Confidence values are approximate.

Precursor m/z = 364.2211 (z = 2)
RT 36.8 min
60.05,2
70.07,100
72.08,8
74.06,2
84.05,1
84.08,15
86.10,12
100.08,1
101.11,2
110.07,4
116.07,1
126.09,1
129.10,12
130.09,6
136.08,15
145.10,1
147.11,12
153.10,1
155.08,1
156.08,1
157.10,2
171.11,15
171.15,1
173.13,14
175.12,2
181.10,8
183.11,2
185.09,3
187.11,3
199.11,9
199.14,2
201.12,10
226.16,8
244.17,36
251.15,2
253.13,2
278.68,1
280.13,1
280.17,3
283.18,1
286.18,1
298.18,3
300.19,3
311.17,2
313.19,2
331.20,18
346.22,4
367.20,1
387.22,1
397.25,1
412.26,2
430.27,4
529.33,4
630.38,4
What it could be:
- PTVVSPK (99%)
PTMs: none
Error: +0.1 ppm
Intensity explained: 85%
Neutral mass: 726.428 Da
Residues whose order the peaks leave open: none
Labelled peaks:
60.05,2 [Imm-S]
70.07,100 [Imm-P]
72.08,8 [Imm-V]
74.06,2 [Imm-T]
84.05,1 [unknown]
84.08,15 [Imm-K-NH3]
86.10,12 [unknown]
100.08,1 [unknown]
101.11,2 [Imm-K]
110.07,4 [unknown]
116.07,1 [unknown]
126.09,1 [unknown]
129.10,12 [y_1-H2O+]
130.09,6 [y_1-NH3+]
136.08,15 [unknown]
145.10,1 [unknown]
147.11,12 [y_1+]
153.10,1 [unknown]
155.08,1 [unknown]
156.08,1 [unknown]
157.10,2 [int(SP-CO)]
171.11,15 [a_2+]
171.15,1 [int(VV-CO)]
173.13,14 [int(TV-CO)]
175.12,2 [unknown]
181.10,8 [b_2-H2O+]
183.11,2 [int(TV-H2O)]
185.09,3 [int(SP)]
187.11,3 [int(VS)]
199.11,9 [b_2+]
199.14,2 [int(VV)]
201.12,10 [int(TV)]
226.16,8 [y_2-H2O+]
244.17,36 [y_2+]
251.15,2 [unknown]
253.13,2 [unknown]
278.68,1 [unknown]
280.13,1 [unknown]
280.17,3 [b_3-H2O+]
283.18,1 [unknown]
286.18,1 [int(VVS)]
298.18,3 [b_3+]
300.19,3 [int(TVV)]
311.17,2 [unknown]
313.19,2 [y_3-H2O+]
331.20,18 [y_3+]
346.22,4 [unknown]
367.20,1 [unknown]
387.22,1 [int(TVVS)]
397.25,1 [b_4+]
412.26,2 [y_4-H2O+]
430.27,4 [y_4+]
529.33,4 [y_5+]
630.38,4 [y_6+]

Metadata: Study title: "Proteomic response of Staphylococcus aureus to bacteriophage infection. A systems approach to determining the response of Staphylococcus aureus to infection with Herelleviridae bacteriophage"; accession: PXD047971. The sample analysed here came from Staphylococcus aureus. Experimental condition: strain: SA191REV (sequence type 239); material: cells; medium: LB. The digestion used trypsin. Data acquired on Q Exactive HF.